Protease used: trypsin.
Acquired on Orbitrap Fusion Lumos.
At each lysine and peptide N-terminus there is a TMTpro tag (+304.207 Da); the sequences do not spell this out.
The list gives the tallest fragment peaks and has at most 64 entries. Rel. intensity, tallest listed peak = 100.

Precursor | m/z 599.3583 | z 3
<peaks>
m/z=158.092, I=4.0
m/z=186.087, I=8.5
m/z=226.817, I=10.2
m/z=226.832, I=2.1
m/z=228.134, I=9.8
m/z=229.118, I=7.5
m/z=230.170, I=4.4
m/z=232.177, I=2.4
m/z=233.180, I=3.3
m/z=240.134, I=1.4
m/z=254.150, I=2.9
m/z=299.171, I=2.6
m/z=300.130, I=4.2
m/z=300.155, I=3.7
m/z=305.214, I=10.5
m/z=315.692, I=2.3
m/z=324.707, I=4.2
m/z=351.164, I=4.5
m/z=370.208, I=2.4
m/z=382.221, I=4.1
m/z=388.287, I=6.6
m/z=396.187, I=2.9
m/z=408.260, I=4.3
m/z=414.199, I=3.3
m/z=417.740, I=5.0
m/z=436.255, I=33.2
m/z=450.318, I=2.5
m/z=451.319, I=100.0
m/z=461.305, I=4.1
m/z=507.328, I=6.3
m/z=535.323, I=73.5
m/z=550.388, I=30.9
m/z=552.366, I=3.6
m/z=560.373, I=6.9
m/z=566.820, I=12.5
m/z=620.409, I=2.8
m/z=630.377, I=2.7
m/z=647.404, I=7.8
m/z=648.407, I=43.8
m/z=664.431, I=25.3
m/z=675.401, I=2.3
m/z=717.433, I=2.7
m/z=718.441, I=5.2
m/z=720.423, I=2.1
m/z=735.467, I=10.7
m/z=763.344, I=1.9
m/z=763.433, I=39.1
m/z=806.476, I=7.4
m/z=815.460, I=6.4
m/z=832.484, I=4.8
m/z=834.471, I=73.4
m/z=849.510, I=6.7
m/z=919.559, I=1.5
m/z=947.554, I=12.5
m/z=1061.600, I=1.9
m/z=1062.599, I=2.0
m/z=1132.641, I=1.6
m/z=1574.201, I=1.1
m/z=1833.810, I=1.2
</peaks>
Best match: MVIN[Deamidated]ALNANVK (high)
Mods: deamidation on N4
Theoretical neutral mass: 1795.0523 Da
Bond coverage: 10 of 10
Measured neutral mass: 1795.053 Da
Residues the ladder does not order: none
Identified fragments:
| m/z | ion |
|---|---|
| 451.319 | y_1 |
| 550.388 | y_2 |
| 664.431 | y_3 |
| 735.467 | y_4 |
| 849.510 | y_5 |
| 436.255 | b_1 |
| 535.323 | b_2 |
| 648.407 | b_3 |
| 763.433 | b_4 |
| 834.471 | b_5 |
| 947.554 | b_6 |
| 1061.600 | b_7 |
| 1132.641 | b_8 |
| 647.404 | y_3-NH3 |
| 718.441 | y_4-NH3 |
| 832.484 | y_5-NH3 |
| 408.260 | a_1 |
| 507.328 | a_2 |
| 620.409 | a_3 |
| 806.476 | a_5 |
| 919.559 | a_6 |
| 158.092 | int. NA-CO |
| 186.087 | int. NA |
| 228.134 | int. LN |
| 229.118 | int. IN[Deamidated] |
| 299.171 | int. ALN |
| 300.130 | int. NAN |
| 300.155 | int. IN[Deamidated]A |
| 370.208 | int. ALNA |
| 414.199 | int. N[Deamidated]ALN |
| 305.214 | whole tag |
| 1062.599 | b_7 iso1 |